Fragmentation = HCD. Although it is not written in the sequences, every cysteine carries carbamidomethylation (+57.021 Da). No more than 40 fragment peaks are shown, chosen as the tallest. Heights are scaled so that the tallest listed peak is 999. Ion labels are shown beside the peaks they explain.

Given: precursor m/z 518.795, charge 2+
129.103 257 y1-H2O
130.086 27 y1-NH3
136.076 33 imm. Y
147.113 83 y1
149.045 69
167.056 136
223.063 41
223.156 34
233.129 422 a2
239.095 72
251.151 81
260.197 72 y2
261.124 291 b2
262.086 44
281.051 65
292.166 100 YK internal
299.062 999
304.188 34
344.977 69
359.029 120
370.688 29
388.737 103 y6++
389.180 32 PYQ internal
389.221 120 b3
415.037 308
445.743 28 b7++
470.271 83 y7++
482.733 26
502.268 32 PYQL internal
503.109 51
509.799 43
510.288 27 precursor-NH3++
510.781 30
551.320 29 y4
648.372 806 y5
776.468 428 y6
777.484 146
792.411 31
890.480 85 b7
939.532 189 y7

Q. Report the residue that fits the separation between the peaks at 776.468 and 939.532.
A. The distance between the peaks is 163.064, which fits the residue mass of tyrosine (Y), 163.063.

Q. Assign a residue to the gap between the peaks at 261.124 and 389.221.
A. The gap equals 128.097 and corresponds to lysine (K), which has a residue mass of 128.095.

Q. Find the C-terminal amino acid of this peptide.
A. It is lysine (K).

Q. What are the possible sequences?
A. PYKPYQLK
Conf.: very high